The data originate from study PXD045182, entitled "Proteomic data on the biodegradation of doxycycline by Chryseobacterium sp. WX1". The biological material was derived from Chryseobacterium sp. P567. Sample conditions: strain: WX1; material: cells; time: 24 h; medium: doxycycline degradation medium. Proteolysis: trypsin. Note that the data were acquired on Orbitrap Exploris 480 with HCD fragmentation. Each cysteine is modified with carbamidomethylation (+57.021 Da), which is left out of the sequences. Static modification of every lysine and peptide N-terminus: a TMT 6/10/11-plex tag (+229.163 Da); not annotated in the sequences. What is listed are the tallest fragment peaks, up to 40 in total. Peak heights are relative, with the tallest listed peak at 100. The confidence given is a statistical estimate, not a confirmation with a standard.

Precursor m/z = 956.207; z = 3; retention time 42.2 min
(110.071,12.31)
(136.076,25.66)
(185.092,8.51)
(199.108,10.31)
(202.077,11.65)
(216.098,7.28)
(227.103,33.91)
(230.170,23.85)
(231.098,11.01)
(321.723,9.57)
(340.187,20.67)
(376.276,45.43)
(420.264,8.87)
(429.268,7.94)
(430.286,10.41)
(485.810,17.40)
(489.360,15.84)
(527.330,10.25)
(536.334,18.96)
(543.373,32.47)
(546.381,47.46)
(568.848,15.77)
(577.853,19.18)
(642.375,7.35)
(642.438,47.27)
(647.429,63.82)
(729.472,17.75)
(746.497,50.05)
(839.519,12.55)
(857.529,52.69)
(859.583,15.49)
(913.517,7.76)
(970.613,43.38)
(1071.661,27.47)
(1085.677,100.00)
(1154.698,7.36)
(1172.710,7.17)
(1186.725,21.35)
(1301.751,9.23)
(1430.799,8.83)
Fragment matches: {"y(1)": 376.276, "y(2)": 489.360, "y(3)": 546.381, "y(4)": 647.429, "y(5)": 746.497, "y(6)": 859.583, "y(8)": 1085.677, "y(9)": 1186.725, "b(2)": 430.286, "b(3)": 543.373, "b(4)": 642.438, "b(5)": 729.472, "b(6)": 857.529, "b(7)": 970.613, "b(8)": 1071.661, "b(9)": 1172.710, "b(10)": 1301.751, "b(11)": 1430.799, "y(7)-H2O²⁺": 485.810, "b(6)-H2O": 839.519, "b(9)-H2O": 1154.698, "internal TP": 199.108, "internal SQ": 216.098, "internal PE": 227.103, "internal TE": 231.098, "internal PEI": 340.187, "Y immonium": 136.076, "whole tag": 230.170}
Match: SLIVSQLTTEESYTPEIVTGLK (very high)
Mods: only the fixed ones
Molecular formula: C123[13C]8H218N26[15N]2O42
Explained intensity: 85%
Backbone bonds with an ion: 18 of 21
Precursor neutral mass: 2865.599 Da
Residues whose order the peaks leave open: S1-L2, S12-Y13, P15-E16